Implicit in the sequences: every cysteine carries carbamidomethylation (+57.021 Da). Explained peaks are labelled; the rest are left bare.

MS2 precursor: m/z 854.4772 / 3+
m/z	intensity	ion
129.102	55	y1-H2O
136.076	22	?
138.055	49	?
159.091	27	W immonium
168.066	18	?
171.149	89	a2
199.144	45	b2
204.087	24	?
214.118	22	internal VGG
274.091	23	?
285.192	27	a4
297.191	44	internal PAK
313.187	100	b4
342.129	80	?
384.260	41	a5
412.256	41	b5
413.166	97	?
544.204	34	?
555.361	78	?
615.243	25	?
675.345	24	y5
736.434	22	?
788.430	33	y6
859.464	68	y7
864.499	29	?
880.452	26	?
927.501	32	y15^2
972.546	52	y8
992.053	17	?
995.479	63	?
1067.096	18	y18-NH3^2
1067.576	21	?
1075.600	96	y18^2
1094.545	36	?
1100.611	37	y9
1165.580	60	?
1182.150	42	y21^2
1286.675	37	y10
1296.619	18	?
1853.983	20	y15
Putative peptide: VVGGVPAKPTQIQWQIALEENRK
Conf.: probable
Alternative assignments: none in contention
Chemical formula: C115H189N33O33
Theoretical neutral mass: 2560.4126 Da
Mass error: -1.1 ppm
Bond coverage: 10 of 22
From protein: trypsin (cfi, A0A8C4H1E1)
Species: Dicentrarchus labrax
Stretches of unproven order: P6-K8, P9-Q13, E19-K23

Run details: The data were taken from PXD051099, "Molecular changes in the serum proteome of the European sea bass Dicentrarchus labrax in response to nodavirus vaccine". In terms of species, the sample is from Dicentrarchus labrax. Recorded for this sample: material: blood serum. The digesting enzyme was trypsin. The data come from Orbitrap Exploris 480.